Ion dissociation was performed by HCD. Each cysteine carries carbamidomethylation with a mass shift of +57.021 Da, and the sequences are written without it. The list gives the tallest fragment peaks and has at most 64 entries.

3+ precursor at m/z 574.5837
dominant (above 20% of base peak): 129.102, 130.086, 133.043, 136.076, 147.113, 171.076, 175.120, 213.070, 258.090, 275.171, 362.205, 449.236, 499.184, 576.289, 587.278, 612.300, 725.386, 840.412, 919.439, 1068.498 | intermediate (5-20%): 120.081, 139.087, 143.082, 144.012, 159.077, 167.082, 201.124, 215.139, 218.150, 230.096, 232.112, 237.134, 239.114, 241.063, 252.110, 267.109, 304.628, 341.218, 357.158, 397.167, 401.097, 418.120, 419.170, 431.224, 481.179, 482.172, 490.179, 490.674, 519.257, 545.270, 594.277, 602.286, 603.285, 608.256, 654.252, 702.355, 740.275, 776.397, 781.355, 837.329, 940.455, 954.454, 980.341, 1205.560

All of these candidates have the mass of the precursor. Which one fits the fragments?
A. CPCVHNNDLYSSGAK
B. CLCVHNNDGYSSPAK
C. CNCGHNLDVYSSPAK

A fits best.

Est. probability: 99%
Assignments:
mz,ion
147.113,y1
218.150,y2
275.171,y3
362.205,y4
449.236,y5
612.300,y6
725.386,y7
840.412,y8
954.454,y9
1068.498,y10
1205.560,y11
603.285,y11²⁺
781.355,y14²⁺
258.090,b2
418.120,b3
654.252,b5
499.184,b8²⁺
129.102,y1-H2O
130.086,y1-NH3
201.124,y2-NH3
431.224,y5-H2O
980.341,b8-NH3
490.179,b8-H2O²⁺
490.674,b8-NH3²⁺
133.043,a1
230.096,a2
237.134,int. VH
252.110,int. HN
357.158,int. PCV
397.167,int. CVH
481.179,int. HNND
136.076,imm. Y